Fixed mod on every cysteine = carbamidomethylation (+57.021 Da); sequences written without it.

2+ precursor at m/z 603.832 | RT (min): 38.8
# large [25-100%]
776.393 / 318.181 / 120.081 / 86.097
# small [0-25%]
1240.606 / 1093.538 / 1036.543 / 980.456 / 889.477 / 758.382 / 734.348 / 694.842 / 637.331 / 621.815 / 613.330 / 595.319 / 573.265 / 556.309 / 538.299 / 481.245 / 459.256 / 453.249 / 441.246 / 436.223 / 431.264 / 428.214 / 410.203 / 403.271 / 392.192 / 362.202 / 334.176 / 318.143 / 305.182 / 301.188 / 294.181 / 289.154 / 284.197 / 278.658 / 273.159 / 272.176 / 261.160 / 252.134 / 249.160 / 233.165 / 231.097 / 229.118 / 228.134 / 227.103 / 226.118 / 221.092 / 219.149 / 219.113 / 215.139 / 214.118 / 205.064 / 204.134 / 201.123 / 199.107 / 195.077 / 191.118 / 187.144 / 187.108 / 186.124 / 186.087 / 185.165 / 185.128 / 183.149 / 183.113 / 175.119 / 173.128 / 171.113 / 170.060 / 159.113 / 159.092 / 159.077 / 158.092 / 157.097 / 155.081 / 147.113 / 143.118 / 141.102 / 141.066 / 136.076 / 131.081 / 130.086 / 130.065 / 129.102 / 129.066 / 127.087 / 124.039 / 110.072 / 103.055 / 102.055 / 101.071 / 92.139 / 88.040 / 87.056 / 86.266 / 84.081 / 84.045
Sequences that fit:
* GLFIYGPPGTGK (confidence 0.99)
Explained intensity: 77%
Backbone bonds with an ion: 10 of 11
Measured neutral mass: 1205.649 Da
Stretches of unproven order: G1-L2
Fragment assignments:
147.113 y1
204.134 y2
305.182 y3
362.202 y4
459.256 y5
556.309 y6
278.658 y6^2+
613.330 y7
776.393 y8
889.477 y9
1036.543 y10
171.113 b2
318.181 b3
431.264 b4
129.102 y1-18
130.086 y1-17
186.124 y2-18
187.108 y2-17
441.246 y5-18
538.299 y6-18
758.382 y8-18
143.118 a2
403.271 a4
595.319 parent-17^2+
127.087 internal GP-28
131.081 internal GT-28
141.066 internal GT-18
155.081 internal GP
159.077 internal GT
221.092 internal YG
233.165 internal LF-28
252.134 internal GPP
261.160 internal LF
318.143 internal YGP
334.176 internal IYG
410.203 internal PPGTG
481.245 internal FIYG
84.081 K-17 immonium
86.097 L/I immonium
120.081 F immonium
136.076 Y immonium

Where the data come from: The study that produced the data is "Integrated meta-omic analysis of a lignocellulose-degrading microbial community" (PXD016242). enzyme=trypsin. The spectra come from Q Exactive, and fragmentation was by HCD.